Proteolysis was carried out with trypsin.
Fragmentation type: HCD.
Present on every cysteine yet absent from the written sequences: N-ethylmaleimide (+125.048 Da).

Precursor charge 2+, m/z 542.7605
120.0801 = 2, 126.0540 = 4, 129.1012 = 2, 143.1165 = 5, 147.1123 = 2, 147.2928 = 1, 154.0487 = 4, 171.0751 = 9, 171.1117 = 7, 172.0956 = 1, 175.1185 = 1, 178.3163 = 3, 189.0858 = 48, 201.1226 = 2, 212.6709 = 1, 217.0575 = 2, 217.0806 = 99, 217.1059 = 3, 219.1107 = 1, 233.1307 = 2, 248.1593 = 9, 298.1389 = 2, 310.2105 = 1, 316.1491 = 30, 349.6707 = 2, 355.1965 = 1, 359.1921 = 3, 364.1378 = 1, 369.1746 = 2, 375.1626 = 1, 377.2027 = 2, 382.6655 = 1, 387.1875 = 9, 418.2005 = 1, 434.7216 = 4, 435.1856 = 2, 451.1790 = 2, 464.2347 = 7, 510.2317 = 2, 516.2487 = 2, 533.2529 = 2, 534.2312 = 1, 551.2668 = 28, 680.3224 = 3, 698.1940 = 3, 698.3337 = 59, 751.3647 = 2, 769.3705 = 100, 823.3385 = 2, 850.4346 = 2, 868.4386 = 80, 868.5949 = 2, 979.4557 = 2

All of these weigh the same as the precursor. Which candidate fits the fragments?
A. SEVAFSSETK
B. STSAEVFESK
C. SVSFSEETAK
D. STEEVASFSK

Option A, SEVAFSSETK. Matched b and y ions per candidate: 13 for A, 2 for B, 1 for C and 2 for D.

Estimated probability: 0.99
Peaks accounted for:
| m/z | ion |
|---|---|
| 120.08 | imm F |
| 129.10 | y_1-H2O |
| 143.12 | internal VA-CO |
| 147.11 | y_1 |
| 171.11 | internal VA |
| 189.09 | a_2 |
| 217.08 | b_2 |
| 219.11 | internal AF |
| 248.16 | y_2 |
| 298.14 | b_3-H2O |
| 316.15 | b_3 |
| 349.67 | y_6 2+ |
| 359.19 | y_3-H2O |
| 369.17 | b_4-H2O |
| 377.20 | y_3 |
| 387.19 | b_4 |
| 434.72 | y_8 2+ |
| 451.18 | internal FSSE |
| 464.23 | y_4 |
| 516.25 | b_5-H2O |
| 533.25 | y_5-H2O |
| 551.27 | y_5 |
| 680.32 | y_6-H2O |
| 698.33 | y_6 |
| 751.36 | y_7-H2O |
| 769.37 | y_7 |
| 850.43 | y_8-H2O |
| 868.44 | y_8 |